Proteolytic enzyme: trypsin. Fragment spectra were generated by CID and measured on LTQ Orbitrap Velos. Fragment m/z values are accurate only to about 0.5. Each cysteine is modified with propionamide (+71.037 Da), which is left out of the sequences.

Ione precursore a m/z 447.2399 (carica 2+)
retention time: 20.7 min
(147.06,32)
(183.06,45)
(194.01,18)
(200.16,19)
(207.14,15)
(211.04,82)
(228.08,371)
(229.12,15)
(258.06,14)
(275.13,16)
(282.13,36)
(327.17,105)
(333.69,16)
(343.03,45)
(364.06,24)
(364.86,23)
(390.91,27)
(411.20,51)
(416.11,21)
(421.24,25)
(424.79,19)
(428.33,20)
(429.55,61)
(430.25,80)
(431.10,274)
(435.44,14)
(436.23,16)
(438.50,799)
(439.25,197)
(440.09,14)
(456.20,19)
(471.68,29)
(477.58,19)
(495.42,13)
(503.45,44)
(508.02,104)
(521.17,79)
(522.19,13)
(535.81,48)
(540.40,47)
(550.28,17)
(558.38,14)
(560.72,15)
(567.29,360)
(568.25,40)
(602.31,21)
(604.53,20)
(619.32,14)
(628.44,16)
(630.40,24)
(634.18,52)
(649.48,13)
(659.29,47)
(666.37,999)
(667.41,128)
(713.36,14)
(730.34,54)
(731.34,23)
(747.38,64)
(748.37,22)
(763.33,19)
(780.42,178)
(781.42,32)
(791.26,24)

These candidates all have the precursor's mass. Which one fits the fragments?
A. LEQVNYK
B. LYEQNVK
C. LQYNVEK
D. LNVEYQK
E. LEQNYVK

D, LNVEYQK.

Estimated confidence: high
Peak identities: y1 (147.06); b2-NH3 (211.04); b2 (228.08); b3 (327.17); y6++ (390.91); y3-NH3 (421.24); prec-H2O++ (438.50); y4 (567.29); y4 M+1 (568.25); b5-NH3 (602.31); y5 (666.37); y5 M+1 (667.41); b6-NH3 (730.34); b6-NH3 M+1 (731.34); b6 (747.38); b6 M+1 (748.37); y6 (780.42); y6 M+1 (781.42)